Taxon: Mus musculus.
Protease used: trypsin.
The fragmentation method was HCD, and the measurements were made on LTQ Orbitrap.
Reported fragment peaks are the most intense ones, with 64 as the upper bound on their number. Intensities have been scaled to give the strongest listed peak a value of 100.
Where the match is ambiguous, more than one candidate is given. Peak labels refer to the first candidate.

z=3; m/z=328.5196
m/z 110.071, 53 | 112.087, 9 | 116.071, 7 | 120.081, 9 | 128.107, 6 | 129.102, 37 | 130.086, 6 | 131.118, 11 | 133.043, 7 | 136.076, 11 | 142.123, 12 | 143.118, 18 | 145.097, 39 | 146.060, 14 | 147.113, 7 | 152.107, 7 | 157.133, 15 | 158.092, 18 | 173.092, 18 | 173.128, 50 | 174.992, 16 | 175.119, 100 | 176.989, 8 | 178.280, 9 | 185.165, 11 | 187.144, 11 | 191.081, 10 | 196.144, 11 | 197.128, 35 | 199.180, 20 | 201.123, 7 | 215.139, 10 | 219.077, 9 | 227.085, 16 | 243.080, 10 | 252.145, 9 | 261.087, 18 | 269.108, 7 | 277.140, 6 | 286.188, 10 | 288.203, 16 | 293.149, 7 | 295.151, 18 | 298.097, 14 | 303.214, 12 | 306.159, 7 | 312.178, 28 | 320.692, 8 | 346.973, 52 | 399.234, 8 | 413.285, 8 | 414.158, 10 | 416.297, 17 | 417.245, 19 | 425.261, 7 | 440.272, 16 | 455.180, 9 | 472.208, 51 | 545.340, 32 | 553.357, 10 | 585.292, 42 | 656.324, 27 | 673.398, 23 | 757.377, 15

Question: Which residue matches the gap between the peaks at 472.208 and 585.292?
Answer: The distance between the peaks is 113.084, which fits the residue mass of leucine or isoleucine (L/I), 113.084.

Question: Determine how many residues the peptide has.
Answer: A total of 8 residues.

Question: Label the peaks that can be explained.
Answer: 175.119 y1, 312.178 y2, 472.208 y3, 585.292 y4, 293.149 y4²⁺, 656.324 y5, 757.377 y6, 158.092 y1-NH3, 295.151 y2-NH3, 455.180 y3-NH3, 199.180 a2, 110.071 imm(H), 112.087 imm(R-NH3), 133.043 imm(C(cam))

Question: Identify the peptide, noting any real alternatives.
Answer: ILTALC(cam)HR 99%

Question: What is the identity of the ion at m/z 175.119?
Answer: Peak at m/z 175.119, assigned y1: the last residue (R), charge 1+.

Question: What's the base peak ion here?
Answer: The peak at m/z 175.119 belongs to y1, i.e. the last residue (R), charge 1+.

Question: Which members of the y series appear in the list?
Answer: y1, y2, y3, y4, y5 and y6.

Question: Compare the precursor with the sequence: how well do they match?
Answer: A theoretical m/z of 328.5200 puts the error at -1.3 ppm.